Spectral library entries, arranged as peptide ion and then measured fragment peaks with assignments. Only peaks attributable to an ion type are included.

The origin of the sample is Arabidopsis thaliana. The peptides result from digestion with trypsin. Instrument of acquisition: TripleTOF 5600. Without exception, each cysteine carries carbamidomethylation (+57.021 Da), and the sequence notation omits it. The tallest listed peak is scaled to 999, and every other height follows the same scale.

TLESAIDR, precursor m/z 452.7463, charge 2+
175.122; 36 [y(1)]
187.145; 280 [a(2)]
215.139; 169 [b(2)]
243.136; 28 [internal LE]
290.147; 32 [y(2)]
344.179; 40 [b(3)]
403.237; 34 [y(3)]
443.741; 32 [precursor-H2O 2+]
474.272; 46 [y(4)]
561.303; 367 [y(5)]
672.341; 154 [y(6)-H2O]
690.345; 999 [y(6)]
803.411; 28 [y(7)]
ID confidence: very strong, 99%

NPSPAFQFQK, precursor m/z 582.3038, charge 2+
195.077; 86 [b(2)-NH3]
212.106; 253 [b(2)]
276.137; 70 [internal FQ]
299.138; 71 [b(3)]
422.235; 180 [y(3)]
433.233; 114 [y(7) 2+]
444.227; 81 [internal PAFQ]
525.278; 71 [y(9) 2+]
533.272; 78 [y(4)-NH3]
550.300; 158 [y(4)]
591.298; 70 [internal PAFQF]
697.363; 190 [y(5)]
768.397; 190 [y(6)]
865.460; 999 [y(7)]
952.490; 52 [y(8)]
ID confidence: very strong, 99%

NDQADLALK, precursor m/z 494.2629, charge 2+
147.112; 381 [y(1)]
260.198; 305 [y(2)]
429.181; 381 [b(4)]
444.312; 596 [y(4)]
559.348; 847 [y(5)]
630.388; 854 [y(6)]
741.422; 305 [y(7)-NH3]
758.441; 999 [y(7)]
ID confidence: very strong, 99%

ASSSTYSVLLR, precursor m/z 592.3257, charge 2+
288.201; 201 [y(2)]
363.150; 154 [internal SSST]
401.288; 382 [y(3)]
587.391; 807 [y(5)]
750.446; 852 [y(6)]
851.502; 883 [y(7)]
938.537; 523 [y(8)]
1025.578; 999 [y(9)]
ID confidence: very strong, 99%